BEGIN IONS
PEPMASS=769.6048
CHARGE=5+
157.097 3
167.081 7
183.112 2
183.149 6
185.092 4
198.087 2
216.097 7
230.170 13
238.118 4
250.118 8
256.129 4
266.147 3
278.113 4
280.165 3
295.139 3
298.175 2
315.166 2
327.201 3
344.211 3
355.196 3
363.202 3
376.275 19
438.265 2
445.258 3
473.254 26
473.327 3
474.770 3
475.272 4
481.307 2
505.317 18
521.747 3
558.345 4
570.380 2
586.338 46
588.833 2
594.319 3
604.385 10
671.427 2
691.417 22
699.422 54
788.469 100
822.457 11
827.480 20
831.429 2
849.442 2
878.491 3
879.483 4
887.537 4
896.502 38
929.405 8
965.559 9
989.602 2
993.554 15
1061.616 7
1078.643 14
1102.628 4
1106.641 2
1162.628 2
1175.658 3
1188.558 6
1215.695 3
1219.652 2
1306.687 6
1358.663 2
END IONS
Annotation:
m/z 230.170: intact tag
m/z 363.202: y6^2+
m/z 438.265: b2
m/z 521.747: b8-H2O^2+
m/z 594.319: b4-H3PO4
m/z 822.457: y7
m/z 849.442: b7-H3PO4
m/z 929.405: b7-H2O
m/z 1162.628: y11
m/z 1188.558: b9
m/z 1219.652: y12
m/z 1306.687: y13
m/z 1358.663: b11
Top hit: (+229.16)-AHSS(+79.97)PASLQLGAVSPGTLTPTGVVSGPAATPTAQHLR
Reliability: weak, 55%
Competing matches: (+229.16)-AHS(+79.97)SPASLQLGAVSPGTLTPTGVVSGPAATPTAQHLR (very weak, 20%); (+229.16)-AHSSPAS(+79.97)LQLGAVSPGTLTPTGVVSGPAATPTAQHLR (very weak, 10%)
Same sequence; the site is what is uncertain.
Source protein: Transcriptional coactivator YAP1 (YAP1, P46937)
Position in protein: 125-161
Neutral mass: 3842.988 Da

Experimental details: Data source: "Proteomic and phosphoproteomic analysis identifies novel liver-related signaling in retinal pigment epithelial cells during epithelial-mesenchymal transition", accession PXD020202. The sample was sourced from Homo sapiens. Experimental condition: strain: hiPSC-derived retinal pigment epithelium (from IMR-90 fibroblast iPSCs); material: cells. The digest was prepared with trypsin. The measurements were made on Q Exactive. These are deconvoluted peaks, so an ion of higher charge, the precursor included, can appear at its 1+ m/z.